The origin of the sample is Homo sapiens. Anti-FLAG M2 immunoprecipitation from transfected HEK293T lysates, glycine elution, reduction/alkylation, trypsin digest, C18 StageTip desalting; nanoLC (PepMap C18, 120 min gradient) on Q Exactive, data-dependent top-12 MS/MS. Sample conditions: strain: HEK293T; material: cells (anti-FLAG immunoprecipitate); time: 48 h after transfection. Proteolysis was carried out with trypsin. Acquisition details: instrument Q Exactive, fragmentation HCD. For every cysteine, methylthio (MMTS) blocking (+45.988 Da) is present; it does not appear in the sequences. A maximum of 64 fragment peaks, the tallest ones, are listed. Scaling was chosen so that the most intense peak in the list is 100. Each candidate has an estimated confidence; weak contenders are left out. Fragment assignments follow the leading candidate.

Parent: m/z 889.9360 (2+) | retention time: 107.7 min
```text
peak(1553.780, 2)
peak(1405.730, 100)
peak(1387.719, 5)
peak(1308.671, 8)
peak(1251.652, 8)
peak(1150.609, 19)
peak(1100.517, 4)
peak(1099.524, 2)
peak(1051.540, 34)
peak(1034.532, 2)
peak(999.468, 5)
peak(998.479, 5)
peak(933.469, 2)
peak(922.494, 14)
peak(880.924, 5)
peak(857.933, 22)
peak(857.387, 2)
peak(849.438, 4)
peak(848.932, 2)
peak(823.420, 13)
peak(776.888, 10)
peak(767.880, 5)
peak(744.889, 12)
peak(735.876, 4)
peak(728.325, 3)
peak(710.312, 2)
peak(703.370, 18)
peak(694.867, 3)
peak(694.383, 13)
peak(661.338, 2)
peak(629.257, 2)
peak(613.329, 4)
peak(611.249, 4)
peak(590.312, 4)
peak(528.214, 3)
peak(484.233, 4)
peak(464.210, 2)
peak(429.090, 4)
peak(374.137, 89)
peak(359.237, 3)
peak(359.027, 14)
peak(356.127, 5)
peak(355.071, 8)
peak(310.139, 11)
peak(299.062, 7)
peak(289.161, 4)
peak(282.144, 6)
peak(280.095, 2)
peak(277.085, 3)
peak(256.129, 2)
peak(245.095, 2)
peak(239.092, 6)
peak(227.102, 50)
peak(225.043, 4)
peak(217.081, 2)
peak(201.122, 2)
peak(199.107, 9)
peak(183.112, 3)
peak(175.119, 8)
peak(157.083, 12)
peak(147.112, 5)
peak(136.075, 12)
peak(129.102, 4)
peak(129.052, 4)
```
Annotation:
mz,ion
175.119,y1 +R
359.237,y3 +LA
694.383,y6 +STF
823.420,y7 +E
922.494,y8 +V
1051.540,y9 +E
1150.609,y10 +V
1251.652,y11 +T
1308.671,y12 +G
1405.730,y13 +P
703.370,y13^2
776.888,y14^2 +M(ox)
227.102,b2 +PE
374.137,b3 +M(ox)
528.214,b5 +PG
629.257,b6 +T
728.325,b7 +V
1387.719,y13-18
694.867,y13-17^2
744.889,y14-64^2
767.880,y14-18^2
310.139,b3-64
356.127,b3-18
464.210,b5-64
611.249,b6-18
710.312,b7-18
199.107,a2
857.933,precursor-64^2
880.924,precursor-18^2
183.112,int(TV-18)
201.122,int(TV)
217.081,int(ES)
245.095,int(M(ox)P)
256.129,int(PGT)
277.085,int(EM(ox))
First choice: PEM(ox)PGTVEVESTFLAR
Match probability: 0.99
Other possibilities: none in contention
Mods: oxidation on M3
Molecular formula: C77H123N19O27S
Theoretical neutral mass: 1777.8557 Da
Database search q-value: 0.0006
Observed mass: 1777.857 Da
Order taken from the database: P1-E2, S11-F13, L14-A15